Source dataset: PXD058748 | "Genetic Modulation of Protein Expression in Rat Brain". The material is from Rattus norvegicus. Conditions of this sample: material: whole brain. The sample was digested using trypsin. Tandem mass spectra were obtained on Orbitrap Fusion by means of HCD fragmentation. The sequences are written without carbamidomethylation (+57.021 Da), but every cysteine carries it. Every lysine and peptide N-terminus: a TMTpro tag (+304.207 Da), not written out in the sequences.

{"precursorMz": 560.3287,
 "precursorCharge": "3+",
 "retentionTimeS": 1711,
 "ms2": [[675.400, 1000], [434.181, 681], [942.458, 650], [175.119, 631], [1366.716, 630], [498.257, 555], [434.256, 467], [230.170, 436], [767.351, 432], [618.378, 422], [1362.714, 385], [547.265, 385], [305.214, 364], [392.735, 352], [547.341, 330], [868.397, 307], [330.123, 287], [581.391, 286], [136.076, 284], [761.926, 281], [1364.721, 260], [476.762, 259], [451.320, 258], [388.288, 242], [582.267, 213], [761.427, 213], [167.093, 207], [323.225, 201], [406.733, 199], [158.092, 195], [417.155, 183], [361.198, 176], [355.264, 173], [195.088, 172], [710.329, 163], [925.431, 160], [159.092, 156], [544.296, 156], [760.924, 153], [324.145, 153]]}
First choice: KPFAEHWR (confidence 98%)
Mods: only the fixed ones
Theoretical neutral mass: 1677.9600 Da
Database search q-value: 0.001
Protein match: Succinate dehydrogenase [ubiquinone] flavoprotein subunit, mitochondrial (Sdha, Q920L2)
Position in protein: 608-615
Species: Rattus norvegicus
Observed mass: 1677.964 Da
Assignments: y1 175.119, y2 361.198, y3 498.257, y7 942.458, y1-NH3 158.092, y7-NH3 925.431, imm(W) 159.092, whole tag 305.214